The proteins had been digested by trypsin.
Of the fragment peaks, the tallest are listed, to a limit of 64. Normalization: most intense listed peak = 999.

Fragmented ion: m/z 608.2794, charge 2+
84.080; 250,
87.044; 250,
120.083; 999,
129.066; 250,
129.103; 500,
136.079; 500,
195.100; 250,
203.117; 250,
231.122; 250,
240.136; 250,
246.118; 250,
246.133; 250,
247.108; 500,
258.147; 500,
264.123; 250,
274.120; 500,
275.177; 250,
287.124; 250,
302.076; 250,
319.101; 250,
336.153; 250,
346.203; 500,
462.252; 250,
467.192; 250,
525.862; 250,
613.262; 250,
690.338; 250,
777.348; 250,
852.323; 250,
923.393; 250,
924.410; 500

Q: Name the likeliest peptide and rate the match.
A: QYFSETNAQK (prob. 99%)

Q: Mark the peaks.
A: 275.177 [y2 +QK] | 346.203 [y3 +A] | 690.338 [y6 +ETN] | 777.348 [y7 +S] | 924.410 [y8 +F] | 129.103 [y1-H2O] | 258.147 [y2-NH3] | 274.120 [b2-H2O] | 852.323 [b7-H2O] | 923.393 [b8-H2O] | 264.123 [a2] | 84.080 [Imm-K-NH3] | 120.083 [Imm-F]

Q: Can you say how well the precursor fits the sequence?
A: Calc. m/z 608.2857, error -10.3 ppm.

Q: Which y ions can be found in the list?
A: y2, y3, y6, y7 and y8.